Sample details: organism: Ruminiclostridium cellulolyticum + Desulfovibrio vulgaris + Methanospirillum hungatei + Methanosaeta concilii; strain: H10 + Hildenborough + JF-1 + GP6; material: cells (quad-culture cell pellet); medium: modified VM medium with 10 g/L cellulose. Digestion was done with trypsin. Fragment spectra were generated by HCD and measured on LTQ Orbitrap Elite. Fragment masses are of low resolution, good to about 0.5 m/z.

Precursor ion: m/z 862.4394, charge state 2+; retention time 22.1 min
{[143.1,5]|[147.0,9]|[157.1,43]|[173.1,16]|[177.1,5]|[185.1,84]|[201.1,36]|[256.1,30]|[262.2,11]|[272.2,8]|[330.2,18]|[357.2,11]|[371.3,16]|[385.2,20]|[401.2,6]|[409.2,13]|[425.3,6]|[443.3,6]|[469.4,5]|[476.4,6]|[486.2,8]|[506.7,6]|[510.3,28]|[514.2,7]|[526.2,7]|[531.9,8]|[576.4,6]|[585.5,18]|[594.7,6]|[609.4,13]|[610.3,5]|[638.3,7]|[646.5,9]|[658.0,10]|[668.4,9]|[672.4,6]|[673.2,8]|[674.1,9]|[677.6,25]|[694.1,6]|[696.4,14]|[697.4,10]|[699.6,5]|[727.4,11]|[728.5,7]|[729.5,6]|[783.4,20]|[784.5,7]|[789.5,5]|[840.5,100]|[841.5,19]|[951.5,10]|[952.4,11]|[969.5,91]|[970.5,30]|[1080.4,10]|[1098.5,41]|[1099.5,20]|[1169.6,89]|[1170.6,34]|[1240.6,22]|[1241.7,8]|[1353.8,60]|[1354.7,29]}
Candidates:
#1 LEKLAAEEGSSVTFDK	firm, 99%
Bonds covered: 12 of 15 | Measured neutral mass: 1722.864 Da | Termini: one end was not made by the enzyme
Fragment matches:
{[143.1,5] [none]|[147.0,9] [none]|[157.1,43] [none]|[173.1,16] [none]|[177.1,5] [none]|[185.1,84] [none]|[201.1,36] [none]|[256.1,30] [none]|[262.2,11] [y2]|[272.2,8] [none]|[330.2,18] [none]|[357.2,11] [none]|[371.3,16] [b3]|[385.2,20] [none]|[401.2,6] [none]|[409.2,13] [y3]|[425.3,6] [none]|[443.3,6] [none]|[469.4,5] [none]|[476.4,6] [y9-H2O^2+]|[486.2,8] [none]|[506.7,6] [none]|[510.3,28] [y4]|[514.2,7] [none]|[526.2,7] [none]|[531.9,8] [none]|[576.4,6] [y11-H2O^2+]|[585.5,18] [y11^2+]|[594.7,6] [none]|[609.4,13] [y5 or b6-NH3]|[610.3,5] [none]|[638.3,7] [none]|[646.5,9] [none]|[658.0,10] [none]|[668.4,9] [y13-H2O^2+]|[672.4,6] [none]|[673.2,8] [none]|[674.1,9] [none]|[677.6,25] [y13^2+]|[694.1,6] [none]|[696.4,14] [y6]|[697.4,10] [none]|[699.6,5] [none]|[727.4,11] [a7]|[728.5,7] [none]|[729.5,6] [none]|[783.4,20] [y7]|[784.5,7] [y7 13C]|[789.5,5] [b15^2+]|[840.5,100] [y8]|[841.5,19] [y8 13C]|[951.5,10] [y9-H2O]|[952.4,11] [y9-NH3]|[969.5,91] [y9]|[970.5,30] [y9 13C]|[1080.4,10] [none]|[1098.5,41] [y10]|[1099.5,20] [y10 13C]|[1169.6,89] [y11]|[1170.6,34] [y11 13C]|[1240.6,22] [y12]|[1241.7,8] [y12 13C]|[1353.8,60] [y13]|[1354.7,29] [y13 13C]}